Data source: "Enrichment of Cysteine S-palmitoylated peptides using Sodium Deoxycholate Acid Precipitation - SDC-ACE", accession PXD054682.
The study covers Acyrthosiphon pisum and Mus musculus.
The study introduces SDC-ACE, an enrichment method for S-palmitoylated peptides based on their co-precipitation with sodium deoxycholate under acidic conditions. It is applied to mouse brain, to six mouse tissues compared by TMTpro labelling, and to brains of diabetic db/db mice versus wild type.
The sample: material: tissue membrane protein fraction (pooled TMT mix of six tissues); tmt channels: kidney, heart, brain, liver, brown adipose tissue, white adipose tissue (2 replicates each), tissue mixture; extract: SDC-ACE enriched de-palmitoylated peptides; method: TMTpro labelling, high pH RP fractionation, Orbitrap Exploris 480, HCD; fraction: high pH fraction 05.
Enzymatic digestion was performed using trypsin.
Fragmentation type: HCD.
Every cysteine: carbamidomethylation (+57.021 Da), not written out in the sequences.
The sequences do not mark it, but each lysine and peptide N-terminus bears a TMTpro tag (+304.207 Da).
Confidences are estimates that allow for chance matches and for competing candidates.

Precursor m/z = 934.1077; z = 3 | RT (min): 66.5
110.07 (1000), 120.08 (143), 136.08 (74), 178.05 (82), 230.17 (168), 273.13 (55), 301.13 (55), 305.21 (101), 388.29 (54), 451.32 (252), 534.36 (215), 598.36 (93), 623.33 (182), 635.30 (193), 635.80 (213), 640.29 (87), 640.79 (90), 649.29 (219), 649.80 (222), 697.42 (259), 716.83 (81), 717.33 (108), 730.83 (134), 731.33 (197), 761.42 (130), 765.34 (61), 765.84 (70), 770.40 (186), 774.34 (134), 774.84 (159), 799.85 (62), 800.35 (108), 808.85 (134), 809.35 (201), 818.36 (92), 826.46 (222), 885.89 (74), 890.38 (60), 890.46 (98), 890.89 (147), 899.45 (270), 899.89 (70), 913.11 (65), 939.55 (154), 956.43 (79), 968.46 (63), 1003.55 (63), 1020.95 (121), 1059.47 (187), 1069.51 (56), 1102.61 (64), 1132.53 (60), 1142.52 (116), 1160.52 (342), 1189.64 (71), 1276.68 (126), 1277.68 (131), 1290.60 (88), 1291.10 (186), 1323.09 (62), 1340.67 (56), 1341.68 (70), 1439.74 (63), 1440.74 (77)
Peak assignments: {"451.32": "y1+ +K", "598.36": "y2+ +M[Oxidation]", "761.42": "y3+ +Y", "890.46": "y4+ +E", "1003.55": "y5+ +L", "1340.67": "y8+ +SSY", "623.33": "b4+", "770.40": "b5+ +F", "899.45": "b6+ +E", "1059.47": "b7+ +C", "1160.52": "b8+ +T", "649.29": "b9++ +H", "730.83": "b10++ +Y", "774.34": "b11++ +S", "534.36": "y2-CH4SO+", "697.42": "y3-CH4SO+", "826.46": "y4-CH4SO+", "939.55": "y5-CH4SO+", "1102.61": "y6-CH4SO+", "1189.64": "y7-CH4SO+", "1276.68": "y8-CH4SO+", "1439.74": "y9-CH4SO+", "1142.52": "b8-H2O+", "640.29": "b9-H2O++", "765.34": "b11-H2O++", "808.85": "b12-H2O++", "890.38": "b13-H2O++", "1132.53": "a8+", "273.13": "HY-CO internal", "301.13": "HY internal", "110.07": "Imm-H", "120.08": "Imm-F", "136.08": "Imm-Y", "305.21": "intact tag", "640.79": "b9-H2O++ M+1", "649.80": "b9++ M+1", "731.33": "b10++ M+1", "765.84": "b11-H2O++ M+1", "774.84": "b11++ M+1", "809.35": "b12-H2O++ M+1", "1277.68": "y8-CH4SO+ M+1", "1341.68": "y8+ M+1", "1440.74": "y9-CH4SO+ M+1"}
Top hit: GSSSFECTHYSSYLEYM[Oxidation]K [99%]
Chemical formula: C111[13C]14H184N24[15N]4O40S2
Monoisotopic mass: 2799.3017 Da
Precursor error: -0.2 ppm
Source protein: Catechol O-methyltransferase (Comt, O88587)
Observed mass: 2799.301 Da